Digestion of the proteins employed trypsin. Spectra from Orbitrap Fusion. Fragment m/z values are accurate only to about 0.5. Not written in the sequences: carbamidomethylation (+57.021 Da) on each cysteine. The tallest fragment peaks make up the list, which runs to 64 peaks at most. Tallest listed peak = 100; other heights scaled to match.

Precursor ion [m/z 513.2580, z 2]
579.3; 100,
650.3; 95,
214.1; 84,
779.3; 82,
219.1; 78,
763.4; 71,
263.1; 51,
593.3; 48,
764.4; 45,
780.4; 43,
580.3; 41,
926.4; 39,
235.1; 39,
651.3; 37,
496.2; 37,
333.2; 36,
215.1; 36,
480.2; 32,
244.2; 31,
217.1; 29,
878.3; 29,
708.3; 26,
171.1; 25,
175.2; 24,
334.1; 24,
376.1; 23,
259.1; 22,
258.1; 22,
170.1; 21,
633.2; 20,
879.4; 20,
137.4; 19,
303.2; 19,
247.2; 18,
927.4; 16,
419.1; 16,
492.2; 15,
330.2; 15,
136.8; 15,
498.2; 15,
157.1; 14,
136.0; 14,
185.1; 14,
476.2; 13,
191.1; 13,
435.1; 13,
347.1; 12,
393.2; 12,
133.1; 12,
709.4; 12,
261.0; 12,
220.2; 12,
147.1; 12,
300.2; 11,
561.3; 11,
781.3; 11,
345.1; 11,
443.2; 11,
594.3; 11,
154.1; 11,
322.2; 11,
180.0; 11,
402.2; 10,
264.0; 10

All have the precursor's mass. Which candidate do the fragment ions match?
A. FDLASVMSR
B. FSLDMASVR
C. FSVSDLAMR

A, sequence FDLASVMSR. Totals of matched b and y ions: 10 for A, 5 for B and 6 for C.

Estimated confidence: 99%
Peak assignments: 579.3 y5 | 650.3 y6 | 763.4 y7 | 263.1 b2 | 580.3 y5+i | 235.1 a2 | 651.3 y6+i | 878.3 y8 | 175.2 y1 | 376.1 b3 or y3-17 | 633.2 b6 or y6-17 | 879.4 y8+i | 492.2 y4 | 157.1 y1-18 | 393.2 y3 | 561.3 y5-18